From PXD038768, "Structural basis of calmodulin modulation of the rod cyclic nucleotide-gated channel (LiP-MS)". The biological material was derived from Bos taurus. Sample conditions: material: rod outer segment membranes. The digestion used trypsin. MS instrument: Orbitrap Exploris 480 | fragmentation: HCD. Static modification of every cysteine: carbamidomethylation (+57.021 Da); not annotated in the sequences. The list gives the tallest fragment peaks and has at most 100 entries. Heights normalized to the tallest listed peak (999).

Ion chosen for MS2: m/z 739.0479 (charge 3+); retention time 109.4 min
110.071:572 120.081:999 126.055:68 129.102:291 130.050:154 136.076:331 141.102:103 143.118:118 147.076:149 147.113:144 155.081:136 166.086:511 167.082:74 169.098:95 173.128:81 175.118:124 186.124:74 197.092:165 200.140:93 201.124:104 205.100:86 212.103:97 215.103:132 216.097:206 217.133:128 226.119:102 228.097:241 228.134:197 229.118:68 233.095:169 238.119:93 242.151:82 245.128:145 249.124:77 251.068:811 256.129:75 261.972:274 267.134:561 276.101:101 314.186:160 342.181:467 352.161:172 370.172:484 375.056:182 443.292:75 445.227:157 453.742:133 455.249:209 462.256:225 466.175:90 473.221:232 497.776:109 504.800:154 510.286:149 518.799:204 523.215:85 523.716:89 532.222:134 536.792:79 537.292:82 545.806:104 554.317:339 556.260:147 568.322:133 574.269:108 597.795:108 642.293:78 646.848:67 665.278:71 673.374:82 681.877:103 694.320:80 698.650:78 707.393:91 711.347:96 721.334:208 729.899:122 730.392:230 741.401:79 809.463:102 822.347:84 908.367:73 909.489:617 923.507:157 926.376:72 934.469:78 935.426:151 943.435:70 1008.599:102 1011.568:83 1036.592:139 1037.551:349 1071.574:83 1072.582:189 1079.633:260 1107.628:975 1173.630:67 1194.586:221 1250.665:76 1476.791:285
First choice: RKPADLQNLAPGTNPPFMTF
How sure: secure, 99%
Alternative assignments: none
Error: -1.7 ppm
Share of listed intensity explained: 46%
Bond coverage: 11 of 19
Source protein: Chloride intracellular channel protein (CLIC6, A0ABI0P1C8)
Location: 65-84
Observed mass: 2214.122 Da
Specificity: one end was not made by the enzyme
Ions assigned: 120.081 = imm. F | 1107.628 = b(10) | 909.489 = b(17)++ | 267.134 = y(2) | 166.086 = y(1) | 370.172 = internal PGTN | 342.181 = internal PPF | 554.317 = b(10)++ | 1476.791 = b(14) | 1079.633 = a(10) | 473.221 = internal PPFM | 730.392 = b(14)-NH3++ | 462.256 = b(8)++ | 721.334 = y(6)-H2O | 518.799 = b(9)++ | 923.507 = b(8) | 510.286 = b(9)-NH3++ | 1036.592 = b(9) | 568.322 = b(5) | 453.742 = b(8)-NH3++ | 729.899 = b(14)-H2O++ | 574.269 = internal PPFMT | 545.806 = b(10)-NH3++ | 681.877 = b(13)++ | 809.463 = b(7) | 226.119 = internal APG | 1008.599 = a(9) | 238.119 = internal PGT-H2O | 642.293 = y(5) | 249.124 = y(2)-H2O | 256.129 = internal PGT